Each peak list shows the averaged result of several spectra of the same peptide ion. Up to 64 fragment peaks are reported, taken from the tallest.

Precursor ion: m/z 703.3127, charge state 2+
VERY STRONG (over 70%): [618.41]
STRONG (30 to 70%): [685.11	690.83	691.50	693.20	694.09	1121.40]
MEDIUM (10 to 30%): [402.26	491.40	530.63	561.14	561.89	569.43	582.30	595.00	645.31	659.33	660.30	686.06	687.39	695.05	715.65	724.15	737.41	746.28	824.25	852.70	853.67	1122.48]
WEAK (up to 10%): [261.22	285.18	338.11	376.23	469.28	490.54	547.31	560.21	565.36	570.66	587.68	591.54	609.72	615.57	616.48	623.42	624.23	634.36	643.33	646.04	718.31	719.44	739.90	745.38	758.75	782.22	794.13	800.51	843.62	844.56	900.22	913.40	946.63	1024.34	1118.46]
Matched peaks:
* 285.18 = b3+
* 338.11 = y2+
* 561.14 = y9++
* 565.36 = b6-NH3+
* 569.43 = y10-H3PO4++
* 582.30 = b6+
* 618.41 = y10++
* 694.09 = precursor-H2O++
* 737.41 = y5+
* 824.25 = y6+
* 1024.34 = y8+
* 1121.40 = y9+
* 1122.48 = y9+ isotope
Best match: AVNPSISS(ph)TMYR
Confidence: tentative
Not ruled out: AVNPSIS(ph)STMYR (speculative); AVNPSISST(ph)MYR (speculative)
The peaks do not settle the modification site.

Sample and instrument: The sample was obtained from Plasmodium falciparum. Fragment ions were generated by CID. Fragment masses are of low resolution, good to about 0.5 m/z.